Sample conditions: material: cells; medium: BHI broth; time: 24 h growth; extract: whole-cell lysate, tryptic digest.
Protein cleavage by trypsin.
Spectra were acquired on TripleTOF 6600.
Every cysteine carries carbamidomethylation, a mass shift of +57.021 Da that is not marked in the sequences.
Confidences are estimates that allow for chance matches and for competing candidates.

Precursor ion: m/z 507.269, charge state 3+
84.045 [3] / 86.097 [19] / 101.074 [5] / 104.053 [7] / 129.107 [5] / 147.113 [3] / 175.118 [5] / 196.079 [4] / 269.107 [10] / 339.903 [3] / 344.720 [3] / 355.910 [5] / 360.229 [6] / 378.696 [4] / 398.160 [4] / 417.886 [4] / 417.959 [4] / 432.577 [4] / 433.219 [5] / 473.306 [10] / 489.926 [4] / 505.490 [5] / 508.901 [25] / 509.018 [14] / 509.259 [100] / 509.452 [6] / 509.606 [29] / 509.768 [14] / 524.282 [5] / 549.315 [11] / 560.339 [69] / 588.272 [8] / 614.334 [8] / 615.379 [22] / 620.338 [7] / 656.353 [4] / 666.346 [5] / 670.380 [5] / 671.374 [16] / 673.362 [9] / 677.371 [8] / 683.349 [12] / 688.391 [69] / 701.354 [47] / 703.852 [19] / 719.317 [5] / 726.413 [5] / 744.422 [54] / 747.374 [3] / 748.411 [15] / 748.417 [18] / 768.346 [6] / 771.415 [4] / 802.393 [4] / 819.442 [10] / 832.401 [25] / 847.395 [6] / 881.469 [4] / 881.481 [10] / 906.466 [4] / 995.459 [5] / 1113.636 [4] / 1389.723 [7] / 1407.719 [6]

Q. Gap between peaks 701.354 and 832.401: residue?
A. The gap is 131.047, which matches methionine (M), residue mass 131.040.

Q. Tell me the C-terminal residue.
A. Lysine, written K.

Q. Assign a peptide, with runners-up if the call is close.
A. ITRNESMQSLNVK - almost certain, 99%

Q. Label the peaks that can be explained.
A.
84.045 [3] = Imm-E-H2O / 86.097 [19] = Imm-L/I / 101.074 [5] = n/a / 104.053 [7] = Imm-M / 129.107 [5] = n/a / 147.113 [3] = y1 / 175.118 [5] = n/a / 196.079 [4] = n/a / 269.107 [10] = n/a / 339.903 [3] = n/a / 344.720 [3] = n/a / 355.910 [5] = n/a / 360.229 [6] = y3 / 378.696 [4] = n/a / 398.160 [4] = n/a / 417.886 [4] = n/a / 417.959 [4] = n/a / 432.577 [4] = n/a / 433.219 [5] = n/a / 473.306 [10] = y4 / 489.926 [4] = n/a / 505.490 [5] = n/a / 508.901 [25] = n/a / 509.018 [14] = n/a / 509.259 [100] = y9-H2O(2+) / 509.452 [6] = n/a / 509.606 [29] = n/a / 509.768 [14] = n/a / 524.282 [5] = n/a / 549.315 [11] = n/a / 560.339 [69] = y5 / 588.272 [8] = n/a / 614.334 [8] = b5 / 615.379 [22] = n/a / 620.338 [7] = n/a / 656.353 [4] = n/a / 666.346 [5] = n/a / 670.380 [5] = y6-H2O / 671.374 [16] = y6-NH3 / 673.362 [9] = a6 / 677.371 [8] = n/a / 683.349 [12] = b6-H2O / 688.391 [69] = y6 / 701.354 [47] = b6 / 703.852 [19] = y12(2+) / 719.317 [5] = n/a / 726.413 [5] = n/a / 744.422 [54] = n/a / 747.374 [3] = n/a / 748.411 [15] = n/a / 748.417 [18] = n/a / 768.346 [6] = n/a / 771.415 [4] = n/a / 802.393 [4] = n/a / 819.442 [10] = y7 / 832.401 [25] = b7 / 847.395 [6] = n/a / 881.469 [4] = n/a / 881.481 [10] = n/a / 906.466 [4] = y8 / 995.459 [5] = n/a / 1113.636 [4] = n/a / 1389.723 [7] = n/a / 1407.719 [6] = n/a